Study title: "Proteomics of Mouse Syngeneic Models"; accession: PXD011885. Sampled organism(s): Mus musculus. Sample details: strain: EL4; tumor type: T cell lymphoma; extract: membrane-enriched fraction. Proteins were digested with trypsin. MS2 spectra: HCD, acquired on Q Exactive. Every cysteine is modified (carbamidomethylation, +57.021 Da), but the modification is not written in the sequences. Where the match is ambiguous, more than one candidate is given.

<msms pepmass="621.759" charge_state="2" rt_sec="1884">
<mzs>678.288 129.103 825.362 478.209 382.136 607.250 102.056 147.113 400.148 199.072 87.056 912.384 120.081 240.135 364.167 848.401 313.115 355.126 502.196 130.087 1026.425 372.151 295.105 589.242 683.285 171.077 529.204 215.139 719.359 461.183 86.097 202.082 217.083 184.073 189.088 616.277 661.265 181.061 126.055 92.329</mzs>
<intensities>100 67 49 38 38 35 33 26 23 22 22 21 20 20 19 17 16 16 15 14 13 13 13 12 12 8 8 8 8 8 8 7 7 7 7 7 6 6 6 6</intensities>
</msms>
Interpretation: ESNSFAENGCK
Match confidence: very high
Intensity explained: 75%
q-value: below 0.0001
Protein: Lathosterol oxidase (Sc5d, O88822)
Location: 276-286
Species: Mus musculus
Precursor neutral mass: 1241.503 Da
Peaks accounted for: y1+ = 147.11; y3+ = 364.17; y4+ = 478.21; y5+ = 607.25; y6+ = 678.29; y7+ = 825.36; y8+ = 912.38; y9+ = 1026.43; b2+ = 217.08; y1-H2O+ = 129.10; y1-NH3+ = 130.09; y4-NH3+ = 461.18; y5-H2O+ = 589.24; y6-NH3+ = 661.27; b2-H2O+ = 199.07; b3-H2O+ = 313.12; b4-H2O+ = 400.15; a1+ = 102.06; a2+ = 189.09; internal SN-H2O = 184.07; internal SN = 202.08; internal AENG = 372.15; immonium N = 87.06; immonium F = 120.08